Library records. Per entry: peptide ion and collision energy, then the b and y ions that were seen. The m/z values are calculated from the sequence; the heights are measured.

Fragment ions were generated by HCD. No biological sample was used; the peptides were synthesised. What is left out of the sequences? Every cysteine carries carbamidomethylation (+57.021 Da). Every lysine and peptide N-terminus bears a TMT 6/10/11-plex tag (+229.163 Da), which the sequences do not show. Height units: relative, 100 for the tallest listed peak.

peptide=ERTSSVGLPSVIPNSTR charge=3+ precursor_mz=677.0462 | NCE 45
175.119/54 = y1
258.161/5 = b2(2+)
276.167/8 = y2
287.651/5 = y5(2+)
359.213/12 = b1
363.199/12 = y3
395.716/17 = b5(2+)
473.761/53 = b7(2+)
477.242/11 = y4
530.303/18 = b8(2+)
574.294/100 = y5
578.830/7 = b9(2+)
622.346/11 = b10(2+)
687.378/24 = y6
786.447/15 = y7
790.426/8 = b5
873.479/42 = y8
889.494/6 = b6
946.516/34 = b7
970.532/31 = y9
1059.600/13 = b8

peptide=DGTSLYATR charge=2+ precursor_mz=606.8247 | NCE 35
175.119/37 = y1
276.167/3 = y2
345.197/100 = b1
347.204/4 = y3
402.219/1 = b2
503.266/2 = b3
510.267/3 = y4
590.298/11 = b4
623.351/2 = y5
703.382/26 = b5
710.383/2 = y6
811.431/1 = y7
866.446/13 = b6
868.452/66 = y8
937.483/15 = b7
1038.531/5 = b8

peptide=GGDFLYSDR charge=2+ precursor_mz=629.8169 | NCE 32
175.119/100 = y1
287.192/5 = b1
290.146/4 = y2
344.213/3 = b2
377.178/5 = y3
459.240/65 = b3
540.241/5 = y4
606.308/34 = b4
653.325/4 = y5
719.393/49 = b5
800.394/46 = y6
882.456/19 = b6
915.421/1 = y7
969.488/6 = b7
972.442/4 = y8
1084.515/38 = b8

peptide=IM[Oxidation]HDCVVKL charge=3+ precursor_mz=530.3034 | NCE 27
132.102/1 = y1
314.178/8 = b3(2+)
343.254/1 = b1
371.691/59 = b4(2+)
424.267/3 = y5(2+)
451.707/87 = b5(2+)
481.781/5 = y6(2+)
489.360/78 = y2
490.290/7 = b2
501.241/71 = b6(2+)
550.310/4 = y7(2+)
550.775/25 = b7(2+)
588.428/100 = y3
627.349/14 = b3
687.497/27 = y4
742.376/5 = b4
847.527/18 = y5
902.406/1 = b5
962.554/4 = y6
1001.475/1 = b6

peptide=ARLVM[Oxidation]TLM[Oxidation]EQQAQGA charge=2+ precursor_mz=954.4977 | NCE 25
275.135/14 = y3
301.207/2 = b1
346.172/6 = y4
457.308/1 = b2
474.231/6 = y5
570.393/1 = b3
602.289/5 = y6
653.857/5 = b9(2+)
669.461/7 = b4
717.886/9 = b10(2+)
731.332/2 = y7
781.915/68 = b11(2+)
816.496/4 = b5
817.434/54 = b12(2+)
881.463/100 = b13(2+)
909.974/31 = b14(2+)
917.544/2 = b6
991.451/1 = y9
1030.628/8 = b7
1177.663/5 = b8
1239.534/2 = y11
1306.706/6 = b9
1434.765/6 = b10
1562.823/3 = b11
1633.860/5 = b12

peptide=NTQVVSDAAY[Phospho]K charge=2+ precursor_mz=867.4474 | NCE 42
344.213/60 = b1
376.276/47 = y1
445.261/42 = b2
573.319/100 = b3
619.305/20 = y2
672.388/57 = b4
690.343/16 = y3
761.380/39 = y4
771.456/25 = b5
858.488/8 = b6
876.407/6 = y5
963.439/18 = y6
973.515/28 = b7
1044.552/9 = b8
1062.507/8 = y7
1115.589/6 = b9
1161.575/5 = y8
1358.619/2 = b10

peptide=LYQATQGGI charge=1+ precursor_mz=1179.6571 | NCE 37
189.123/2 = y2
343.254/100 = b1
374.203/2 = y4
506.318/72 = b2
634.376/93 = b3
705.413/44 = b4
806.461/17 = b5
934.520/7 = b6
991.541/4 = b7
1048.562/2 = b8

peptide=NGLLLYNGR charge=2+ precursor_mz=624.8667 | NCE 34
175.119/36 = y1
232.140/9 = y2
344.213/32 = b1
346.183/10 = y3
401.235/22 = b2
453.264/1 = y8(2+)
509.247/17 = y4
514.319/52 = b3
622.331/22 = y5
627.403/100 = b4
735.415/24 = y6
740.487/77 = b5
848.499/9 = y7
903.550/21 = b6
905.520/31 = y8
1017.593/11 = b7
1074.615/12 = b8

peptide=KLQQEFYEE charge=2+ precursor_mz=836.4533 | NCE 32
148.060/2 = y1
277.103/4 = y2
440.166/4 = y3
478.818/19 = b4(2+)
543.340/100 = b5(2+)
587.428/9 = b1
616.874/91 = b6(2+)
698.405/43 = b7(2+)
700.512/5 = b2
762.927/36 = b8(2+)
828.571/5 = b3
956.629/4 = b4
1085.672/7 = b5
1232.740/4 = b6

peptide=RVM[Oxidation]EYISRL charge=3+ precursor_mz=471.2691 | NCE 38
132.102/10 = y1
193.639/25 = b1(2+)
243.174/3 = b2(2+)
244.663/3 = y4(2+)
288.203/8 = y2
316.691/4 = b3(2+)
375.235/100 = y3
381.212/15 = b4(2+)
386.271/3 = b1
390.716/2 = y6(2+)
462.744/31 = b5(2+)
485.340/3 = b2
488.319/86 = y4
519.286/19 = b6(2+)
562.802/9 = b7(2+)
651.382/63 = y5
780.425/24 = y6
924.481/3 = b5

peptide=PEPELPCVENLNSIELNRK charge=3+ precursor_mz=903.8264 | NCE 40
323.714/1 = y3(2+)
327.223/2 = b1
376.276/29 = y1
380.256/7 = y4(2+)
444.777/1 = y5(2+)
456.266/73 = b2
501.319/2 = y6(2+)
532.377/4 = y2
544.835/4 = y7(2+)
553.318/4 = b3
601.856/4 = y8(2+)
646.420/5 = y3
658.398/5 = y9(2+)
682.361/92 = b4
715.420/9 = y10(2+)
759.504/15 = y4
779.941/4 = y11(2+)
795.445/100 = b5
829.475/3 = y12(2+)
888.546/11 = y5
892.498/3 = b6
909.491/4 = y13(2+)
958.017/20 = y14(2+)
1001.630/9 = y6
1014.559/4 = y15(2+)
1052.528/19 = b7
1088.662/16 = y7
1127.607/8 = y17(2+)
1151.597/7 = b8
1202.705/25 = y8
1280.639/5 = b9
1315.790/8 = y9
1394.682/5 = b10
1429.832/11 = y10
1507.766/1 = b11
1558.875/11 = y11
1657.943/3 = y12
1817.974/2 = y13
1915.027/8 = y14